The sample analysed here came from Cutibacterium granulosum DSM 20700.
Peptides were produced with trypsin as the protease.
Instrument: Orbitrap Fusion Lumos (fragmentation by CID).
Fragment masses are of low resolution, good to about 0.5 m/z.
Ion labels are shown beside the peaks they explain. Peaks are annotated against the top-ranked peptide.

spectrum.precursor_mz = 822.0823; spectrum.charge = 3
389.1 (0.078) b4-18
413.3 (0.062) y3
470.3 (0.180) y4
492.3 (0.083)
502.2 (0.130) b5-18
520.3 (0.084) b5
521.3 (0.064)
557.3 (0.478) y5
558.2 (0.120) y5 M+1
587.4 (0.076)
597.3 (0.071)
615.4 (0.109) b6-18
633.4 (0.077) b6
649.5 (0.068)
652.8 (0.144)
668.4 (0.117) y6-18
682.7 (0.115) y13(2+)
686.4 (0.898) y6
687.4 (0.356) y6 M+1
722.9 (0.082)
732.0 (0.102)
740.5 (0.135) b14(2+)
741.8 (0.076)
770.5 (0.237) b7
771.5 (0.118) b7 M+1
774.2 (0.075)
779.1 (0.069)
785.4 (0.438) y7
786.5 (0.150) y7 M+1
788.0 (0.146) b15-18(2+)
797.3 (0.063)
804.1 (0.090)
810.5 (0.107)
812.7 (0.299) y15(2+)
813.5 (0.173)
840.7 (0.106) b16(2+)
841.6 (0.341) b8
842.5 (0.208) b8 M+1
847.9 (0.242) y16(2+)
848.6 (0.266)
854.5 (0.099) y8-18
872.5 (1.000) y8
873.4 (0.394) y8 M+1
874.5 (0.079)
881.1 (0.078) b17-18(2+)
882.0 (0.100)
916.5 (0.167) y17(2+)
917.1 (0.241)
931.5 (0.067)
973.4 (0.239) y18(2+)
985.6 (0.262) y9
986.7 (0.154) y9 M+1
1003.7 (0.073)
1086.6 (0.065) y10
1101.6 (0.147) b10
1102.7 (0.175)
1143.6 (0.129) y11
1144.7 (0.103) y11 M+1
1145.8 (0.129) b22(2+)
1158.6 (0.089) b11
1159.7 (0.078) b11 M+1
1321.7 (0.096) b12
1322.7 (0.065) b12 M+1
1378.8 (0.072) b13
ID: SATFILHAPYGYGTLSVESGTHR
Confidence: near certain
Other possibilities: n/a
Matched intensity: 79%
Cleavages seen: 16 of 22
Species: Cutibacterium granulosum
Order not fixed by the main ion series: S1-I5, P9-Y10, T21-H22